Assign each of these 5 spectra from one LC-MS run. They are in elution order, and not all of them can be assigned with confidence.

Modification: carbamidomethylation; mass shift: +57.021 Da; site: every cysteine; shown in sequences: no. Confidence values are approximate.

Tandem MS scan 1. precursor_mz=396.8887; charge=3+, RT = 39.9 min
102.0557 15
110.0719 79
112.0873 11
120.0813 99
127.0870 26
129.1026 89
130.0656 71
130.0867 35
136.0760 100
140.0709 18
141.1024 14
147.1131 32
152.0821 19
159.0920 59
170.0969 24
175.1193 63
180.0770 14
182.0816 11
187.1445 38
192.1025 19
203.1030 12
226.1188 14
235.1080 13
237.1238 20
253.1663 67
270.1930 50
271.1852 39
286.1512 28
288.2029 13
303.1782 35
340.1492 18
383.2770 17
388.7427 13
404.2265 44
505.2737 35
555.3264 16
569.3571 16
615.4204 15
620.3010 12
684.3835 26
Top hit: LRIWDTTQR - 99%
Assignments:
102.0557 15 unassigned
110.0719 79 unassigned
112.0873 11 immonium R-NH3
120.0813 99 unassigned
127.0870 26 b2-NH3^2+
129.1026 89 unassigned
130.0656 71 unassigned
130.0867 35 unassigned
136.0760 100 unassigned
140.0709 18 unassigned
141.1024 14 unassigned
147.1131 32 unassigned
152.0821 19 unassigned
159.0920 59 immonium W
170.0969 24 unassigned
175.1193 63 y1
180.0770 14 unassigned
182.0816 11 unassigned
187.1445 38 unassigned
192.1025 19 unassigned
203.1030 12 unassigned
226.1188 14 unassigned
235.1080 13 unassigned
237.1238 20 unassigned
253.1663 67 b2-NH3
270.1930 50 b2
271.1852 39 unassigned
286.1512 28 y2-NH3
288.2029 13 unassigned
303.1782 35 y2
340.1492 18 unassigned
383.2770 17 b3
388.7427 13 unassigned
404.2265 44 y3
505.2737 35 y4
555.3264 16 unassigned
569.3571 16 b4
615.4204 15 unassigned
620.3010 12 y5
684.3835 26 b5

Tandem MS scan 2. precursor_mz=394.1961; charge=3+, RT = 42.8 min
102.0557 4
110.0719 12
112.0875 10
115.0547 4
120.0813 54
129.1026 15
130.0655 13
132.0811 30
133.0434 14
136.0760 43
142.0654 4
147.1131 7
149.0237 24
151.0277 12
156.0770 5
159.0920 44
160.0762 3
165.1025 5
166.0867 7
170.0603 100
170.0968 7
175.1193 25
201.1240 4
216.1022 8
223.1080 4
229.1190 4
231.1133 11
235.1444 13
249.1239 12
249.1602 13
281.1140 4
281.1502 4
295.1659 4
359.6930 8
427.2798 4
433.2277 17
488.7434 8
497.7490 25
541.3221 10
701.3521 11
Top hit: no peptide assigned

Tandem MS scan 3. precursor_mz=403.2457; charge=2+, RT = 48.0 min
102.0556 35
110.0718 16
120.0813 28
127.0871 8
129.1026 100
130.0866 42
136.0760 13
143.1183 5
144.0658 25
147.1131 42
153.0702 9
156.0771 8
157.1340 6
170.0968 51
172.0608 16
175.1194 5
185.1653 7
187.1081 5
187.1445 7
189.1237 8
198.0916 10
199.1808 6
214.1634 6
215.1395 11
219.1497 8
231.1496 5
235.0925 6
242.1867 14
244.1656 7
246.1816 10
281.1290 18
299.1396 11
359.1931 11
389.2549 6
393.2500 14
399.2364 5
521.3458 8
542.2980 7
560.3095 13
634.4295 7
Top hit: IADIFVK - 25%; or VAEIFVK - 20%
The fragments do not clearly separate these candidates.
Assignments (top candidate):
102.0556 35 unassigned
110.0718 16 unassigned
120.0813 28 immonium F
127.0871 8 unassigned
129.1026 100 y1-H2O
130.0866 42 y1-NH3
136.0760 13 unassigned
143.1183 5 unassigned
144.0658 25 unassigned
147.1131 42 y1
153.0702 9 unassigned
156.0771 8 unassigned
157.1340 6 a2
170.0968 51 unassigned
172.0608 16 unassigned
175.1194 5 unassigned
185.1653 7 unassigned
187.1081 5 unassigned
187.1445 7 unassigned
189.1237 8 unassigned
198.0916 10 unassigned
199.1808 6 unassigned
214.1634 6 unassigned
215.1395 11 unassigned
219.1497 8 unassigned
231.1496 5 unassigned
235.0925 6 unassigned
242.1867 14 unassigned
244.1656 7 unassigned
246.1816 10 y2
281.1290 18 unassigned
299.1396 11 unassigned
359.1931 11 unassigned
389.2549 6 unassigned
393.2500 14 y3
399.2364 5 unassigned
521.3458 8 unassigned
542.2980 7 b5-H2O
560.3095 13 b5
634.4295 7 unassigned

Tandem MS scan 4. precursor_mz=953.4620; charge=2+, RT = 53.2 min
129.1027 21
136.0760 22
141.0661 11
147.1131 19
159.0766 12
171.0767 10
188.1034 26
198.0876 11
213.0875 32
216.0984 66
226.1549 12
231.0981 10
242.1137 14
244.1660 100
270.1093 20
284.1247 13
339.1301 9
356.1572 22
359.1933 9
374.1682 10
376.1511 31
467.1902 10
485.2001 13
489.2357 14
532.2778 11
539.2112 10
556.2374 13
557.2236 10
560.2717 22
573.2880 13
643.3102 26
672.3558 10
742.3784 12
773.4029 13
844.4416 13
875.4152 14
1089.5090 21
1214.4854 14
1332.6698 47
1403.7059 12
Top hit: NTGTEAPDYLATVDVDPK - 99%
Assignments:
129.1027 21 y1-H2O
136.0760 22 immonium Y
141.0661 11 internal TG-H2O
147.1131 19 y1
159.0766 12 internal TG
171.0767 10 unassigned
188.1034 26 a2
198.0876 11 b2-H2O
213.0875 32 internal PD
216.0984 66 b2
226.1549 12 y2-H2O
231.0981 10 internal TE
242.1137 14 unassigned
244.1660 100 y2
270.1093 20 unassigned
284.1247 13 internal APD
339.1301 9 unassigned
356.1572 22 b4-H2O
359.1933 9 y3
374.1682 10 b4
376.1511 31 internal PDY
467.1902 10 unassigned
485.2001 13 b5-H2O
489.2357 14 internal PDYL
532.2778 11 unassigned
539.2112 10 unassigned
556.2374 13 b6-H2O
557.2236 10 b6-NH3
560.2717 22 internal PDYLA
573.2880 13 y5
643.3102 26 unassigned
672.3558 10 y6
742.3784 12 unassigned
773.4029 13 y7
844.4416 13 y8
875.4152 14 unassigned
1089.5090 21 unassigned
1214.4854 14 unassigned
1332.6698 47 y12
1403.7059 12 y13

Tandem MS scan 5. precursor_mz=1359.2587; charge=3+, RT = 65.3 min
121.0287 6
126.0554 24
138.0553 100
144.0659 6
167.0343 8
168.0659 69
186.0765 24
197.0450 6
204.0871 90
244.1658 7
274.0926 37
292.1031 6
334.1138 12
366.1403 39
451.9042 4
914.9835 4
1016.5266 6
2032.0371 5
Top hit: unidentified

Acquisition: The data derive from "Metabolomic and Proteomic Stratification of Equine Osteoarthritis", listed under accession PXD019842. Organism: Equus caballus. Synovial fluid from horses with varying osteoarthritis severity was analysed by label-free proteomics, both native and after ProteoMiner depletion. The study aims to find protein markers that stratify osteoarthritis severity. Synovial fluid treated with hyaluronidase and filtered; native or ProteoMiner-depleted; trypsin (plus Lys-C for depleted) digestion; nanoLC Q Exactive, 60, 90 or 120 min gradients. Cleaved with trypsin. For these measurements the instrument was Q Exactive.